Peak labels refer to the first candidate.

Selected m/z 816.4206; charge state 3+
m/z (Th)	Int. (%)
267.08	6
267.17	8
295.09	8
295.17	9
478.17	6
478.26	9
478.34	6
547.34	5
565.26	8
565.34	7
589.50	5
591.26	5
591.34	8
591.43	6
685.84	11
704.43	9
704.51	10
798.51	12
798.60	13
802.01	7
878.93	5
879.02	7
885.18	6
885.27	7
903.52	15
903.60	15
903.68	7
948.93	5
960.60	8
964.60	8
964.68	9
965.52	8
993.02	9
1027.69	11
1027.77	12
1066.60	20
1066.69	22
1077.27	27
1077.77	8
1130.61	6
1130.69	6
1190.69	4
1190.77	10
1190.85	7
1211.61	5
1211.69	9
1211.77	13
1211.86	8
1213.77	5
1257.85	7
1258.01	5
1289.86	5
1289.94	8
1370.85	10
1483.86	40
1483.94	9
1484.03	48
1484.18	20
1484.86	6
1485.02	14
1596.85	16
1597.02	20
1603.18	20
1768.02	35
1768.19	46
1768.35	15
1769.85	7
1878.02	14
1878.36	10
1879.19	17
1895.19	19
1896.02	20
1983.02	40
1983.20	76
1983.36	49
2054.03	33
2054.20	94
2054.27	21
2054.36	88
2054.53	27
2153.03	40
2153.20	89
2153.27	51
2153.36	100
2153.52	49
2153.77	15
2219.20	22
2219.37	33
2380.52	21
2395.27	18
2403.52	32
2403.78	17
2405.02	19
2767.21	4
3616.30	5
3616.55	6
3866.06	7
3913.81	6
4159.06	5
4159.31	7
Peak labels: no assignments
Sequence: unknown
Precursor neutral mass: 2446.240 Da

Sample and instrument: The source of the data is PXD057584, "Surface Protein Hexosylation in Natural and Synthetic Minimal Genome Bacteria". Species listed for the study: Mycoplasmoides genitalium G37 and Mycoplasma mycoides subsp. capri str. GM12. Conditions of this sample: strain: JCVI-Syn3A; material: membrane-enriched cell fraction; genotype: synthetic minimal genome; medium: SP4 medium with 3 mg/mL maltose; time: stationary phase; extract: trypsin/Lys-C digest, C18 cleanup. Proteins were cut into peptides with trypsin. Spectra were acquired on LTQ Orbitrap Velos Pro. Low-resolution MS/MS; allow 0.5 m/z on fragment masses.